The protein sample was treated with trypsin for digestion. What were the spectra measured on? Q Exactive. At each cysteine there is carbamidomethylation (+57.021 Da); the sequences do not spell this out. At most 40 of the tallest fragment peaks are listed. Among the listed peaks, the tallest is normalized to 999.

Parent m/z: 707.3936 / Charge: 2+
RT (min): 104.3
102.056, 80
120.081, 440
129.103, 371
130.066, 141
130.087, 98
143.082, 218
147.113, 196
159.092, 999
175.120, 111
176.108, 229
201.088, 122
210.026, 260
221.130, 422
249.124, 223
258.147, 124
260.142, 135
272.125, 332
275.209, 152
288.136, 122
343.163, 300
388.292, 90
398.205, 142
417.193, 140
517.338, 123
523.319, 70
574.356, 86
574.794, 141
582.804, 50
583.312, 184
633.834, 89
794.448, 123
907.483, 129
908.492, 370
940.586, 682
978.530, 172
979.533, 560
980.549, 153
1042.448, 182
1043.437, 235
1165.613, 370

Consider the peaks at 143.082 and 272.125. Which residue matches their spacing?
The residue matching the gap of 129.043 is glutamate (E), residue mass 129.043.

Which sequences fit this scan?
AAEAMPGVIGVLTGK
P(correct): 99%

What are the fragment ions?
102.056 is immonium E, 129.103 is y1-H2O, 130.087 is y1-NH3, 143.082 is b2, 147.113 is y1, 272.125 is b3, 343.163 is b4, 517.338 is y5, 574.356 is y6, 940.586 is y10

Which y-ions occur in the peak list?
y1, y5, y6 and y10.

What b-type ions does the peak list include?
b2, b3 and b4.